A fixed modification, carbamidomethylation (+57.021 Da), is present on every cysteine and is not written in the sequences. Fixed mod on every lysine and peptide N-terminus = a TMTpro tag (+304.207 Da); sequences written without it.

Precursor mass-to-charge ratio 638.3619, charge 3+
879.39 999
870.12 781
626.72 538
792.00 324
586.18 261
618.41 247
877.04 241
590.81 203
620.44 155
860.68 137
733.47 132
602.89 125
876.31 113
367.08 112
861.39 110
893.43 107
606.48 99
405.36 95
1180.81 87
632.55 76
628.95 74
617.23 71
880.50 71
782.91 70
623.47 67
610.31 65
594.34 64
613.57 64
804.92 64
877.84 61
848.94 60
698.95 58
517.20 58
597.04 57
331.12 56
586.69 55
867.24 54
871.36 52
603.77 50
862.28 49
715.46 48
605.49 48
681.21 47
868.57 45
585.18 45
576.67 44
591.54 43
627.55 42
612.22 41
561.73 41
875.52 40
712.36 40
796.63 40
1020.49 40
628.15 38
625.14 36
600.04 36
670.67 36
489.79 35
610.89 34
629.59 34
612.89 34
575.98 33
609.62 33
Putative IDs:
* KQLSDSEGERR (confidence 90%)
Mods: only the fixed ones; Elemental formula: C67[13C]14H139N21[15N]4O27; Precursor mass error: +0.8 ppm; Matched intensity: 27%; Backbone bonds with an ion: 4 of 10; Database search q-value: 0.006; Precursor neutral mass: 1912.064 Da
Peak identities: 331.12 = y2, 517.20 = y4, 733.47 = y6, 367.08 = y6++, 1180.81 = b5, 590.81 = b5++, 698.95 = b7++, 792.00 = b9++, 870.12 = b10++, 861.39 = b10-H2O++ or b10-NH3++

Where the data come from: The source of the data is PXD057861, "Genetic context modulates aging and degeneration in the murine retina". The sample under study is from Mus musculus. Conditions of this sample: material: retina; mixed conditions: nine mouse strains at 4, 12 and 18 months, both sexes, plus pooled carrier channel. The proteins were cleaved with trypsin. Spectra were recorded on Orbitrap Eclipse using CID fragmentation. The fragment scans are low resolution (about ±0.5 m/z).